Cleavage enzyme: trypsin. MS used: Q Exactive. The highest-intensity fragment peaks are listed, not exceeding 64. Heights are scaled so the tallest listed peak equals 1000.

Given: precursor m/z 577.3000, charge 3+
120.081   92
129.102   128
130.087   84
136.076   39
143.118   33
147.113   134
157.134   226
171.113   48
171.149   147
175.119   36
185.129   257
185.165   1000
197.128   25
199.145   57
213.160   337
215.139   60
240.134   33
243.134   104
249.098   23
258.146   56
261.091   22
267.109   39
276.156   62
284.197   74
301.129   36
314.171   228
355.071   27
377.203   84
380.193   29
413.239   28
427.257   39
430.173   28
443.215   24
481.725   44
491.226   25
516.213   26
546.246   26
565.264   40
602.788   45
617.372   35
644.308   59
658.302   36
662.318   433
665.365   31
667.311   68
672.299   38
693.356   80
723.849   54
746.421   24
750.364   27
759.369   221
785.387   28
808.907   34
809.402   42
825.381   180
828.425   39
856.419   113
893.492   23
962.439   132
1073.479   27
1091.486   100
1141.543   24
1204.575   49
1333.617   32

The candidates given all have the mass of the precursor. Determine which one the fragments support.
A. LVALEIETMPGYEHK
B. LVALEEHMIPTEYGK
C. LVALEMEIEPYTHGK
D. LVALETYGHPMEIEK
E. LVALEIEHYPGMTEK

Selected: E, LVALEIEHYPGMTEK.

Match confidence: 0.99
Peaks accounted for: 147.113 (y1), 276.156 (y2), 377.203 (y3), 565.264 (y5), 662.318 (y6), 825.381 (y7), 962.439 (y8), 481.725 (y8^2+), 1091.486 (y9), 546.246 (y9^2+), 1204.575 (y10), 602.788 (y10^2+), 1333.617 (y11), 667.311 (y11^2+), 723.849 (y12^2+), 759.369 (y13^2+), 808.907 (y14^2+), 213.160 (b2), 284.197 (b3), 129.102 (y1-H2O), 130.087 (y1-NH3), 258.146 (y2-H2O), 644.308 (y6-H2O), 1073.479 (y9-H2O), 658.302 (y11-H2O^2+), 750.364 (y13-H2O^2+), 185.165 (a2), 143.118 (internal VA-CO), 157.134 (internal AL-CO), 171.113 (internal VA), 185.129 (internal AL), 215.139 (internal LE-CO), 243.134 (internal LE), 249.098 (internal EH-H2O), 267.109 (internal EH), 301.129 (internal HY), 314.171 (internal ALE), 380.193 (internal IEH), 413.239 (internal VALE), 427.257 (internal ALEI), 430.173 (internal EHY), 516.213 (internal PGMTE), 136.076 (imm. Y), 809.402 (y14^2+ iso1)